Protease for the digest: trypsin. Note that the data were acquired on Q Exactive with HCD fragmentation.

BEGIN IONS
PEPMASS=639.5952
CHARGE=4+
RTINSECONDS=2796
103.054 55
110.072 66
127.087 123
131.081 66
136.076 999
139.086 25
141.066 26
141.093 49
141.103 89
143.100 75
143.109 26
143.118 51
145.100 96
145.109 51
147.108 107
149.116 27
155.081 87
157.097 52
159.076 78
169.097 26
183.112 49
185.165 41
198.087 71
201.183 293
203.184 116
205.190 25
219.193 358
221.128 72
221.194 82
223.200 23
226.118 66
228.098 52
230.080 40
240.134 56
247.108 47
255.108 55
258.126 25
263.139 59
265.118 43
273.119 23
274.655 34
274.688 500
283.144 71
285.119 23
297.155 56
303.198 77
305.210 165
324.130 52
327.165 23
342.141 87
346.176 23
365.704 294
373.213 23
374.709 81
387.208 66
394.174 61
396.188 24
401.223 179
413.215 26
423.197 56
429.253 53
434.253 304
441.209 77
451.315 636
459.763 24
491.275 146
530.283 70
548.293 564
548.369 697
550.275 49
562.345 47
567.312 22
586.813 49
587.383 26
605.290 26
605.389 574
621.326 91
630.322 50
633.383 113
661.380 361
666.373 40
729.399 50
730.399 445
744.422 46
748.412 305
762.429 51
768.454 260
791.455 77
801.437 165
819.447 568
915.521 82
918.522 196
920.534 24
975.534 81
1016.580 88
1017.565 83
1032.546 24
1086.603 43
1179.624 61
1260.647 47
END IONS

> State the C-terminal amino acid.
The residue is lysine (K).

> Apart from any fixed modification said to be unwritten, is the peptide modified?
Yes, specifically an iTRAQ 8-plex tag on the N-terminus and an iTRAQ 8-plex tag on K20.

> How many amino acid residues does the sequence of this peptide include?
20 residues.

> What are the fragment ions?
451.315 = y(1) +K[+304.2054], 548.369 = y(2) +P, 274.688 = y(2)(2+), 605.389 = y(3) +G, 303.198 = y(3)(2+), 768.454 = y(4) +Y, 915.521 = y(5) +F, 1016.580 = y(6) +T, 1179.624 = y(7) +Y, 434.253 = b(1) +[+304.2054]-E, 491.275 = b(2) +G, 548.293 = b(3) +G, 661.380 = b(4) +I, 748.412 = b(5) +S, 819.447 = b(6) +A, 918.522 = b(7) +V, 975.534 = b(8) +G, 1032.546 = b(9) +G, 530.283 = b(3)-H2O, 730.399 = b(5)-H2O, 801.437 = b(6)-H2O, 633.383 = a(4), 791.455 = a(6), 127.087 = internal GP-CO, 131.081 = internal SA-CO, 141.066 = internal SA-H2O, 155.081 = internal GP, 157.097 = internal VG, 159.076 = internal SA, 247.108 = internal YT-H2O, 263.139 = internal VY, 265.118 = internal YT, 273.119 = internal GGTG, 136.076 = imm Y, 305.210 = cleaved tag

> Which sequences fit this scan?
[+304.2054]-EGGISAVGGTGSVYTFYGPK[+304.2054] [99%]

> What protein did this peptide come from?
DUF6815 domain-containing protein (PCOR1329_LOCUS55103, A0ABN9V6D5, Prorocentrum cordatum), residues 419 to 438.